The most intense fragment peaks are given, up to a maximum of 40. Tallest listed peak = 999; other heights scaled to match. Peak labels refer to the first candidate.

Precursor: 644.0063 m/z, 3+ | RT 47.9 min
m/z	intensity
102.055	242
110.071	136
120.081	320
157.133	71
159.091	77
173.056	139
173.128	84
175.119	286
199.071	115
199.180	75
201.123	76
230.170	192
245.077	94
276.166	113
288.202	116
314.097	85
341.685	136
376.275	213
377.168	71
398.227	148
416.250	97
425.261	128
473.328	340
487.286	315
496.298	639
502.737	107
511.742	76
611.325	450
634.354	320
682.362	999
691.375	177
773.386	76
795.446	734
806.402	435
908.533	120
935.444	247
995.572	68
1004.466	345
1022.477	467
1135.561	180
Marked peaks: y1 +R at 175.119, y2 +I at 288.202, y3 +H at 425.261, y4 +A at 496.298, y5 +D at 611.325, y6 +A at 682.362, y6²⁺ at 341.685, y7 +L at 795.446, y7²⁺ at 398.227, y8 +L at 908.533, b1 +[+229.1629]-W at 416.250, b2 +A at 487.286, b3 +F at 634.354, b4 +G at 691.375, b5 +D at 806.402, b6 +E at 935.444, b7 +S at 1022.477, b8 +L at 1135.561, b7-H2O at 1004.466, int. GD at 173.056, int. SL-CO at 173.128, int. SL at 201.123, int. DE at 245.077, imm(E) at 102.055, imm(H) at 110.071, imm(F) at 120.081, imm(W) at 159.091, whole tag at 230.170
Matches:
- [+229.1629]-WAFGDESLLADAHIR, secure
Formula: C85[13C]4H133N22[15N]O25
Monoisotopic mass: 1928.9948 Da
Explained intensity: 85%
Bonds covered: 14 of 14
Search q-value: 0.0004
Species: Oceanidesulfovibrio marinus

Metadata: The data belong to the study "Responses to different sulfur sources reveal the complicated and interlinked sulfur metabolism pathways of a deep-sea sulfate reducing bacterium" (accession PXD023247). Species of origin: Oceanidesulfovibrio marinus. Conditions of this sample: run type: fraction series; strain: CS1; material: cells. Digestion: trypsin. Acquired on Q Exactive Plus with HCD.